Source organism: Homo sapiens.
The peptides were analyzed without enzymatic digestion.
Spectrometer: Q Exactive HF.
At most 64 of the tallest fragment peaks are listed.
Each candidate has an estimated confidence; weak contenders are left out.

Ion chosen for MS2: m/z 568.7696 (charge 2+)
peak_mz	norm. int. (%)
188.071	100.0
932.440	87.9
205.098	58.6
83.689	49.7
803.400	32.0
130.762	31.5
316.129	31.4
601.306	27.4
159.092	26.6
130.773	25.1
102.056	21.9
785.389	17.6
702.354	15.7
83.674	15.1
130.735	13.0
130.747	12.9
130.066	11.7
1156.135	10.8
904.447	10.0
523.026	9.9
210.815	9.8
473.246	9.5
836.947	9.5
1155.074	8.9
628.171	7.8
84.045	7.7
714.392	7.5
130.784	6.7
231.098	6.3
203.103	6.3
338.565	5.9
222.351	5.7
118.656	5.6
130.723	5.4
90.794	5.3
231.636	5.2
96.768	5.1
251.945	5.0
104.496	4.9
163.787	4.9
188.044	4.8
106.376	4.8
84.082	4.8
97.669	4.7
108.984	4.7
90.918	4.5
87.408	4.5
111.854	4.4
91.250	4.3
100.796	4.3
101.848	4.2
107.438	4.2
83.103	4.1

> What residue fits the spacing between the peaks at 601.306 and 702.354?
gap=101.048; residue=threonine (T); residue mass=101.048

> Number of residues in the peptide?
A total of 9 residues.

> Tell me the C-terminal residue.
W (tryptophan).

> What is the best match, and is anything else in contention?
RSTQQTTEW - 99%

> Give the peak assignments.
205.10,y1+
473.25,b4+
601.31,b5+
702.35,b6+
803.40,b7+
932.44,b8+
316.13,y2-H2O+
785.39,b7-H2O+
904.45,a8+
84.05,immonium E-H2O
102.06,immonium E
159.09,immonium W

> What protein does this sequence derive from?
Mediator of RNA polymerase II transcription subunit 12 (MED12, Q93074), residues 1549 to 1557.